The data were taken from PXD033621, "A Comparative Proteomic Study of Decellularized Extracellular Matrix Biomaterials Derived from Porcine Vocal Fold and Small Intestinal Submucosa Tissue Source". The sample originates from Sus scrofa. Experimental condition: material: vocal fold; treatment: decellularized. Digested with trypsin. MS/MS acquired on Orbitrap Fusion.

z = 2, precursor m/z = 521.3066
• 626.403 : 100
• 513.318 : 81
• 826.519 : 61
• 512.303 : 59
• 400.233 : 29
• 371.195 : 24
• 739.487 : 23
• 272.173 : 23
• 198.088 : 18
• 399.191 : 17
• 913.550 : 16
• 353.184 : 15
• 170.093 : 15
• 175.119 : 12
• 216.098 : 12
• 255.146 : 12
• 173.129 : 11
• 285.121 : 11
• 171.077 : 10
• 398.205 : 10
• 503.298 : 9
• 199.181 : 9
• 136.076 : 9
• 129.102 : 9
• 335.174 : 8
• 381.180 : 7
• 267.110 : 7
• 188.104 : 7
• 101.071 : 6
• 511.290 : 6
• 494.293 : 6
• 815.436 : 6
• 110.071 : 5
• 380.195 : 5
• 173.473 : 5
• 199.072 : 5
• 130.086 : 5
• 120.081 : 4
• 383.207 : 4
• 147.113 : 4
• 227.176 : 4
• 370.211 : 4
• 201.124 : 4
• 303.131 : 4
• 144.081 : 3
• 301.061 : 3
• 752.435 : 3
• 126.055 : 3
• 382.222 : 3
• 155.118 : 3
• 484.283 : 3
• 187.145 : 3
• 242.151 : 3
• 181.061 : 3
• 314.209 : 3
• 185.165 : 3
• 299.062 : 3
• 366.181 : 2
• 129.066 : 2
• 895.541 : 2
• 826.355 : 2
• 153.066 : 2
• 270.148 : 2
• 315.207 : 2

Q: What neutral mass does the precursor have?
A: 1040.599 Da, the result of (m/z minus 1.00728) times 2.

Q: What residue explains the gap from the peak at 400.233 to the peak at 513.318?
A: Gap: 113.085 | Match: leucine or isoleucine (L/I) | Residue mass: 113.084

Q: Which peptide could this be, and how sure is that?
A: QSSIIIQPR (confident)

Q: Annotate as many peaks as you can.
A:
  101.07 a1
  173.13 int SI-CO
  175.12 y1
  188.10 a2
  198.09 b2-H2O
  199.07 b2-NH3
  199.18 int II-CO
  201.12 int SI
  216.10 b2
  227.18 int II
  242.15 int IQ
  255.15 y2-NH3
  272.17 y2
  285.12 b3-H2O
  303.13 b3
  314.21 int SII
  382.22 y3-H2O
  383.21 y3-NH3
  398.21 b4-H2O
  399.19 b4-NH3
  400.23 y3
  511.29 b5-H2O
  512.30 parent-H2O^2
  513.32 y4
  626.40 y5
  739.49 y6
  752.44 b7-H2O
  826.52 y7
  895.54 y8-H2O
  913.55 y8

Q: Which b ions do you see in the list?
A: b2 and b3.

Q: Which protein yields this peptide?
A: Myotilin (MYOT, A0A8D1LJR6), residues 174 to 182; the same sequence is also encoded elsewhere (other genes: 3).

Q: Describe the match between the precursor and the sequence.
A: Using the theoretical m/z of 521.3062, one obtains an error of +0.8 ppm.

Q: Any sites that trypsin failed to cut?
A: None were missed.